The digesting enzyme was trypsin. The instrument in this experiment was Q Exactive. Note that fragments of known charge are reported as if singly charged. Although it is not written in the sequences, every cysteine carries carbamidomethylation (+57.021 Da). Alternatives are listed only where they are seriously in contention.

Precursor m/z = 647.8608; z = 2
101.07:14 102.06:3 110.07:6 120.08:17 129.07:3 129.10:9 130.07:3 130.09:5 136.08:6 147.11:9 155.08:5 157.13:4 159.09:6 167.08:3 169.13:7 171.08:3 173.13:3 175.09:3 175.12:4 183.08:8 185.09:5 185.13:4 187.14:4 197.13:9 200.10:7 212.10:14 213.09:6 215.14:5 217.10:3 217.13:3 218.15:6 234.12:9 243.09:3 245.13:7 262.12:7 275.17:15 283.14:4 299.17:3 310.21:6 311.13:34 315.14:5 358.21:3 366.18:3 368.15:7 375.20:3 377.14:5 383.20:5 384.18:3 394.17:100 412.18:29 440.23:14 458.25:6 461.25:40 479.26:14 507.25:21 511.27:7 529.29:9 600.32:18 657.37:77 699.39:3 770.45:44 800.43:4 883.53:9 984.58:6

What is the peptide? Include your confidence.
* [-17.0265]-QAQTLLPVWGAK 0.99

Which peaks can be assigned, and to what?
m/z 394.17: b4-H2O
m/z 657.37: y6
m/z 770.45: y7
m/z 461.25: y4
m/z 311.13: b3
m/z 412.18: b4
m/z 507.25: b5-H2O
m/z 275.17: y3
m/z 440.23: int. PVWG
m/z 101.07: Q immonium
m/z 883.53: y8
m/z 129.10: y1-H2O
m/z 147.11: y1
m/z 197.13: int. PV
m/z 183.08: b2
m/z 200.10: int. AQ
m/z 169.13: int. PV-CO
m/z 511.27: int. PVWGA
m/z 984.58: y9
m/z 310.21: int. LPV
m/z 159.09: W immonium
m/z 218.15: y2
m/z 155.08: a2
m/z 130.09: y1-NH3
m/z 315.14: int. WGA
m/z 383.20: int. PVW
m/z 215.14: int. TL
m/z 283.14: a3
m/z 187.14: int. TL-CO
m/z 384.18: a4
m/z 129.07: int. GA